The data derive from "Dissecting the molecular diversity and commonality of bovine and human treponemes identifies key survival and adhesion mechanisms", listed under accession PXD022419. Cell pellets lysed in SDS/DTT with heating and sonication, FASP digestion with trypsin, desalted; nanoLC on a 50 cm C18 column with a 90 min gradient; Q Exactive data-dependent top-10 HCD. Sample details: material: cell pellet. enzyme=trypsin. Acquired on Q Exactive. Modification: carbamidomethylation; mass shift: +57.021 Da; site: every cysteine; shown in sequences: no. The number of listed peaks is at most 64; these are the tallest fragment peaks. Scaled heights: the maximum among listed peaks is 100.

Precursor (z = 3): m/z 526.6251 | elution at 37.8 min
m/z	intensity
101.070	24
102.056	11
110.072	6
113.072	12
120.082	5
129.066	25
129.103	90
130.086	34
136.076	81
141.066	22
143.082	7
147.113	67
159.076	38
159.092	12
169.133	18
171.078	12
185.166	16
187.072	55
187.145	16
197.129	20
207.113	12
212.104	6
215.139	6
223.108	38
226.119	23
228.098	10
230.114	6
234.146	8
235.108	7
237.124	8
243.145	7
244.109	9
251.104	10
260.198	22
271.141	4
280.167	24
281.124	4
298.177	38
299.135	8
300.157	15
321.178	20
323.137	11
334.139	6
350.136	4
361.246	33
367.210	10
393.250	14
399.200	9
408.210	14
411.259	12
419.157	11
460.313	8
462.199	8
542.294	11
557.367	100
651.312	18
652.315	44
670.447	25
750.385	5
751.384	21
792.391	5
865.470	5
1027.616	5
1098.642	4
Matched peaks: 101.070 is a2, 129.066 is b2, 129.103 is y1-H2O, 130.086 is y1-NH3, 136.076 is Y immonium, 147.113 is y1, 212.104 is b3-H2O, 230.114 is b3, 260.198 is y2, 280.167 is internal PVT-H2O, 298.177 is internal PVT, 299.135 is b4-H2O, 350.136 is internal YAD, 361.246 is y3, 411.259 is internal LPVT, 460.313 is y4, 462.199 is b5-H2O, 557.367 is y5, 670.447 is y6, 1027.616 is y9
Candidate: AGTSYADNKLPVTIK (99%)
Modifications: none; Chemical formula: C70H116N18O23; Calculated mass: 1576.8461 Da; Error: +4.7 ppm; Bonds covered: 9 of 14; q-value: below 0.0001; Protein: Fibronectin type-III domain-containing protein (HMPREF9195_00674, A0AA87NW58); Residues: 536-550; Order not fixed by the main ion series: A1-G2, S4-A6, D7-K9
Another precursor seems to contribute: GELVGWSSSK, 2+, precursor 525.27. Ions: 187.072 is b2, 234.146 is y2, 300.157 is b3, 321.178 is y3, 408.210 is y4, 651.312 is y6, 750.385 is y7